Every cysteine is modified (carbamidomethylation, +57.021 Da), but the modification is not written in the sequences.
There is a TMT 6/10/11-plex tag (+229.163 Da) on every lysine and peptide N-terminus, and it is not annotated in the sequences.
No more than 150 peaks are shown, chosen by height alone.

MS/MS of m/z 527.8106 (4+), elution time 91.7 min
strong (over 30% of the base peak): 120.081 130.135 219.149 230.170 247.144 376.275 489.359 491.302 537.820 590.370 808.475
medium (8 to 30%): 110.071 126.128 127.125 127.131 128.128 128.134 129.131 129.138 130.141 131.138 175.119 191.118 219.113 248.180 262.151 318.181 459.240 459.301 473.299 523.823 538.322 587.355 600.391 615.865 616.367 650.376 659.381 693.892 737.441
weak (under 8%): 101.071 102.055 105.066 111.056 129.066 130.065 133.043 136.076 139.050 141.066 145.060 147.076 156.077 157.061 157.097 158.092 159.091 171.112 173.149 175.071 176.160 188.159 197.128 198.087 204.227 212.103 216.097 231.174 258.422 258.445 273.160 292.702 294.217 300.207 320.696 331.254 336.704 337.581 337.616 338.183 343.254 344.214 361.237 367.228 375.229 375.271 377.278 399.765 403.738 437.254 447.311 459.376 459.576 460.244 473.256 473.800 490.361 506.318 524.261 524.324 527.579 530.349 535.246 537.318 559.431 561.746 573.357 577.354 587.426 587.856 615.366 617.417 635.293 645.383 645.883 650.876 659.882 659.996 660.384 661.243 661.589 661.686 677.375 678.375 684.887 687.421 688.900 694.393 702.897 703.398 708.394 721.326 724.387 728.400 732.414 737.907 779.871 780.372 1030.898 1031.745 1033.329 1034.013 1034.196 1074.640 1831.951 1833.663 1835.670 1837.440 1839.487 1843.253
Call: KPNFEVGSSSQLK
Probability: 0.99
Mods: only the fixed ones
Monoisotopic mass: 2107.2246 Da
Precursor error: -5.4 ppm
Matched intensity: 54%
Residues whose order the peaks leave open: P2-N3
Labelled peaks:
| m/z | ion |
|---|---|
| 376.275 | y1 |
| 489.359 | y2 |
| 617.417 | y3 |
| 587.426 | b1 |
| 294.217 | b1++ |
| 399.765 | b3++ |
| 473.299 | b4++ |
| 1074.640 | b5 |
| 537.820 | b5++ |
| 587.355 | b6++ |
| 615.865 | b7++ |
| 659.381 | b8++ |
| 702.897 | b9++ |
| 600.391 | y3-NH3 |
| 687.421 | y4-NH3 |
| 344.214 | y4-NH3++ |
| 650.376 | b8-H2O++ |
| 693.892 | b9-H2O++ |
| 559.431 | a1 |
| 101.071 | Q immonium |
| 102.055 | E immonium |
| 120.081 | F immonium |
| 230.170 | whole tag |
| 126.128 | tag reporter |
| 127.125 | tag reporter |
| 127.131 | tag reporter |
| 128.128 | tag reporter |
| 128.134 | tag reporter |
| 129.131 | tag reporter |
| 129.138 | tag reporter |
| 130.135 | tag reporter |
| 130.141 | tag reporter |
| 131.138 | tag reporter |
| 231.174 | whole tag 13C |
| 377.278 | y1 13C |
| 473.800 | b4++ 13C |
| 490.361 | y2 13C |
| 538.322 | b5++ 13C |
| 587.856 | b6++ 13C |
| 616.367 | b7++ 13C |
| 650.876 | b8-H2O++ 13C |
| 659.882 | b8++ 13C |
| 660.384 | b8++ 13C2 |
| 694.393 | b9-H2O++ 13C |
| 703.398 | b9++ 13C |

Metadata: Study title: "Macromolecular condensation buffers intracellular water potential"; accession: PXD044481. Organism of origin: Mus musculus. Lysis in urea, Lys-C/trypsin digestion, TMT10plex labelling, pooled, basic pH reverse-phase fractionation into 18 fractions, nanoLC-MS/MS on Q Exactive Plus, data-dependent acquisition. Protease: trypsin. Ions fragmented via HCD.